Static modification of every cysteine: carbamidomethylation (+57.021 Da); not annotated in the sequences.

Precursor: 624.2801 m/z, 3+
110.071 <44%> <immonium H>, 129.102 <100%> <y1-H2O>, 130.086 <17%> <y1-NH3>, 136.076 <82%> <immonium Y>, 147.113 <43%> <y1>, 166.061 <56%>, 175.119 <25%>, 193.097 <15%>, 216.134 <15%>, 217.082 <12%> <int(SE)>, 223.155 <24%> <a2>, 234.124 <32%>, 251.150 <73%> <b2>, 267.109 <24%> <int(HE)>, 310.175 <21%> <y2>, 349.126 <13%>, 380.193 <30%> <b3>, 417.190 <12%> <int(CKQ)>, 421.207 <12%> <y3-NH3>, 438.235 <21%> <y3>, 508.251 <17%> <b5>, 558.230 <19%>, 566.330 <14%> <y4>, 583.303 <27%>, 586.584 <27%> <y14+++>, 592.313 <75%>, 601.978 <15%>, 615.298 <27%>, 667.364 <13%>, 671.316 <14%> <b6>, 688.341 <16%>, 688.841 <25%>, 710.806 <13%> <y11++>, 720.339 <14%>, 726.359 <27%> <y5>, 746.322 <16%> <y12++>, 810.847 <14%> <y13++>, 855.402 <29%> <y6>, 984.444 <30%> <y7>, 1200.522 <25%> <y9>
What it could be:
1. IHEAGYSEEECKQYK, 99%
Modified residues: only the fixed ones | Formula: C80H119N21O29S | Mass error: -1.0 ppm | Intensity explained: 66% | Organism: Homo sapiens | Observed mass: 1869.818 Da

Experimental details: Material from Homo sapiens was analysed. Sample details: clinical group: histologically normal; time: adult; material: frontal cortex; extract: basic reversed-phase peptide fractionation; method: basic reversed-phase fractionation, LTQ Orbitrap Elite; fraction: 12. MS2 fragmentation method: HCD.